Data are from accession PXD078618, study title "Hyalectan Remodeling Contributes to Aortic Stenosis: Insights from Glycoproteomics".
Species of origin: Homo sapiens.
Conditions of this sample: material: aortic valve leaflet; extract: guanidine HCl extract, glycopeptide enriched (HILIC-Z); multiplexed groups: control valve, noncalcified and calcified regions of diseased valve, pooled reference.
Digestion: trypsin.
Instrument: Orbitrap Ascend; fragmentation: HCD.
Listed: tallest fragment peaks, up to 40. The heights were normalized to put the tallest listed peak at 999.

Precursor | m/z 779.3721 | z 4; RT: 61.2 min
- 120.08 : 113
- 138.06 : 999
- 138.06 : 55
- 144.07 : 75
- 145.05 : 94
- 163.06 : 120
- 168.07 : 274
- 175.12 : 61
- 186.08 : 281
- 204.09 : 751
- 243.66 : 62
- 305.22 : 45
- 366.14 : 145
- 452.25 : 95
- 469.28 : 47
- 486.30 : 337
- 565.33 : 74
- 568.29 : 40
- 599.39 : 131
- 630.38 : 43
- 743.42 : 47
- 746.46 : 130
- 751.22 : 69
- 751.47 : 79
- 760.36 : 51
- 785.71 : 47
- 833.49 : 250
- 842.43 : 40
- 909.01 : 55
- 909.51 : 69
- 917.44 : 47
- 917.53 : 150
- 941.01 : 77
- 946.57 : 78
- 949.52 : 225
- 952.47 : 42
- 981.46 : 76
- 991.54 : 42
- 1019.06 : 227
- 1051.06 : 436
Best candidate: [+304.2071]-M[+15.9949]IEN[+1216.4229]GSLSFLPTLR, probability 90%
Calculated mass: 3113.4532 Da
Error: +1.9 ppm
Bonds covered: 8 of 13
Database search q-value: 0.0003
From protein: Biglycan (BGN, P21810)
Protein positions: 267-280
Measured neutral mass: 3113.459 Da
Assignments: y1 175.12, y4 486.30, y4(2+) 243.66, y5 599.39, y6 746.46, y7 833.49, y8 946.57, b1 452.25, b2 565.33, b6 952.47, y4-NH3 469.28, b3-CH4SO 630.38, oxonium HexNAc fragment 138.06, oxonium HexNAc fragment 144.07, oxonium HexNAc-2H2O 168.07, oxonium HexNAc-H2O 186.08, oxonium HexNAc 204.09, oxonium HexHexNAc 366.14, Y0(2+) 949.52, Y1(2+) 1051.06, Imm-F 120.08, tag ion 305.22